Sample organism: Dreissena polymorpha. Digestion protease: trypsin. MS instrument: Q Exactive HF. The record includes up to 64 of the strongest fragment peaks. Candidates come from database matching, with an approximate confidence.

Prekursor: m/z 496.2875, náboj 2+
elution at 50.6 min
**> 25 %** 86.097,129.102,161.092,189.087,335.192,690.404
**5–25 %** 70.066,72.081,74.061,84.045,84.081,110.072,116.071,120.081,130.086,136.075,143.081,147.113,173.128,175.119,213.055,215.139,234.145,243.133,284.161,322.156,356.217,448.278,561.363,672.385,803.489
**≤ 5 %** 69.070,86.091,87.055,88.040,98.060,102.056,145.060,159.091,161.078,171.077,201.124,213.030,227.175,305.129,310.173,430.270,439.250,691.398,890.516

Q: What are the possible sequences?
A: TSIEILTSK (99%)

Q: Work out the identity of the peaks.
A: {"86.097": "immonium L/I", "161.092": "a2", "690.404": "y6", "335.192": "y3", "129.102": "y1-H2O", "189.087": "b2", "74.061": "a1", "243.133": "int IE", "173.128": "int SI-CO", "84.081": "immonium K-NH3", "147.113": "y1", "215.139": "int LT", "561.363": "y5", "803.489": "y7", "234.145": "y2", "448.278": "y4", "356.217": "int IEI", "284.161": "b3-H2O", "130.086": "y1-NH3", "84.045": "immonium E-H2O", "672.385": "y6-H2O", "890.516": "y8", "227.175": "int IL", "430.270": "y4-H2O", "102.056": "immonium E", "171.077": "b2-H2O", "201.124": "int SI"}

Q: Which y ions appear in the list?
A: y1, y2, y3, y4, y5, y6, y7 and y8.